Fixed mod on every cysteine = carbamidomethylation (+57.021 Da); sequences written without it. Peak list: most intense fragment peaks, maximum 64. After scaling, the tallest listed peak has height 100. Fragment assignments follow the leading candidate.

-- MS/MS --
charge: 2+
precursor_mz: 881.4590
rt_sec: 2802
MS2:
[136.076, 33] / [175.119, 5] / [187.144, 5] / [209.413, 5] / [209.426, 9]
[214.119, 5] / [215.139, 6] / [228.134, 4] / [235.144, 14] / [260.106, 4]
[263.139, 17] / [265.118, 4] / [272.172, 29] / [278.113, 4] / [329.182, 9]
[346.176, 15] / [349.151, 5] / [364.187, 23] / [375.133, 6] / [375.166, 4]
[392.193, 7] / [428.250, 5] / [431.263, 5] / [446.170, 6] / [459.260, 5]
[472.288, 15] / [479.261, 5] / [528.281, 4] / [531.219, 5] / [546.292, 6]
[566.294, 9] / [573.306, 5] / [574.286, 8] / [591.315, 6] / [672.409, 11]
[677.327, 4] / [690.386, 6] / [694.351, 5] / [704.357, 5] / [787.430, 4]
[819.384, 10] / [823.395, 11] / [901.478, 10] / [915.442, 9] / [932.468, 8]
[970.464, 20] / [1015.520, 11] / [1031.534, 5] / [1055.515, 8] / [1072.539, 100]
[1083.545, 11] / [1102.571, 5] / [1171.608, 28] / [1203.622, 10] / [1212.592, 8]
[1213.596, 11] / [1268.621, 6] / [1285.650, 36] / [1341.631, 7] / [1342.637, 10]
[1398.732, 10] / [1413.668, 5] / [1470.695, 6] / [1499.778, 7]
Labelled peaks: 1072.539 y10 | 1285.650 y12 | 136.076 Y immonium | 272.172 y2 | 1171.608 y11 | 364.187 b3 | 263.139 b2 | 346.176 b3-H2O | 472.288 y4 | 235.144 a2 | 672.409 y6 | 1015.520 y9 | 1398.732 y13 | 901.478 y8 | 329.182 TLN internal | 1055.515 y10-NH3 | 574.286 b5-NH3 | 1499.778 y14 | 690.386 b6 | 215.139 TL internal | 591.315 b5 | 1268.621 y12-NH3 | 459.260 b4-H2O | 573.306 b5-H2O | 187.144 TL-CO internal | 214.119 NV internal | 175.119 y1 | 428.250 TLNV internal | 228.134 LN internal | 265.118 YT internal | 787.430 y7
Leading candidate: VYTLNVGNNDSISLPR (confidence 99%)
Modifications: none; Chemical formula: C76H124N22O26; Theoretical neutral mass: 1760.9057 Da; Error: -1.3 ppm; Share of listed intensity explained: 66%; Bond coverage: 12 of 15; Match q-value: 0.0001; Species: Synechocystis sp.; Observed mass: 1760.903 Da; Stretches of unproven order: V1-Y2, S11-I12, S13-L14
Likely also present: AGYGAEEIFEQSGFQK (2+, m/z 880.91): 349.151 b4 | 479.261 y4 | 566.294 y5 | 694.351 y6 | 823.395 y7 | 970.464 y8 | 1083.545 y9 | 1212.592 y10 | 1341.631 y11

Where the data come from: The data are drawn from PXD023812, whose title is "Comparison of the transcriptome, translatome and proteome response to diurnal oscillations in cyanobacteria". The origin of the sample is Synechocystis sp. PCC 6803 substr. GT-I. Conditions of this sample: strain: PCC 6803 substrain GT-I; material: cells; medium: BG-11; setting: turbidostat photobioreactor, artificial day-night light regime, 7% CO2. Protein digestion was performed with trypsin. Tandem mass spectra were obtained on Q Exactive HF by means of HCD fragmentation.